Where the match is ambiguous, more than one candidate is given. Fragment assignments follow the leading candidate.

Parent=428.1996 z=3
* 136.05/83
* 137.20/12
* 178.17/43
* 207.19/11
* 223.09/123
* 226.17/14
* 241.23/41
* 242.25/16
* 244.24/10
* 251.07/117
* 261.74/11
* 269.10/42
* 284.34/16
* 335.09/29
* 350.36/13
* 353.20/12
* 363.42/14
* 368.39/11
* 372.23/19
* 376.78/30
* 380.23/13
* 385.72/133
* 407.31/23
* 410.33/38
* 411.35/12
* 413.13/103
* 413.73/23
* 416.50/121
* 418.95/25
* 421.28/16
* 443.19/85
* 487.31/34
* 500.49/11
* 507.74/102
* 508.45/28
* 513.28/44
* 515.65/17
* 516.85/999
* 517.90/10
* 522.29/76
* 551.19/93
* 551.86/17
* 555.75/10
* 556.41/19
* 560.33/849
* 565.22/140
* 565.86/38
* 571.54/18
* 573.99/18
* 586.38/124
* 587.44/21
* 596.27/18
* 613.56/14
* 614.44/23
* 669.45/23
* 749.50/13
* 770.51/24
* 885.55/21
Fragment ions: 522.29 y4, 669.45 y5, 335.09 y5²⁺, 770.51 y6, 385.72 y6²⁺, 885.55 y7, 443.19 y7²⁺, 516.85 y8²⁺, 560.33 y9²⁺, 251.07 b2, 513.28 b4, 614.44 b5, 565.22 b9²⁺, 376.78 y6-H2O²⁺, 507.74 y8-H2O²⁺, 551.19 y9-H2O²⁺, 223.09 a2, 136.05 immonium Y
Best match: YSFDTFTHEK(+8.01) (secure)
Theoretical neutral mass: 1281.5757 Da; Precursor error: +1.0 ppm; Cleavages seen: 7 of 9; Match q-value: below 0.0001; Protein: Aldehyde dehydrogenase (NWMN_1858, A0A0H3KDU5); Taxon: Staphylococcus aureus; Observed mass: 1281.577 Da

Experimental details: The sample analysed here came from Staphylococcus aureus subsp. aureus str. Newman. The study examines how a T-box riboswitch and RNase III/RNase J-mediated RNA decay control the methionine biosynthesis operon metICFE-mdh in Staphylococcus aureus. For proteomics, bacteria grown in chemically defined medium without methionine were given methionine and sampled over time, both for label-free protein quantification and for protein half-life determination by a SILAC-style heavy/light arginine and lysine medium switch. Digestion protease: trypsin. Tandem mass spectra were obtained by CID. Fragments were measured at unit resolution, so match them within 0.5 m/z.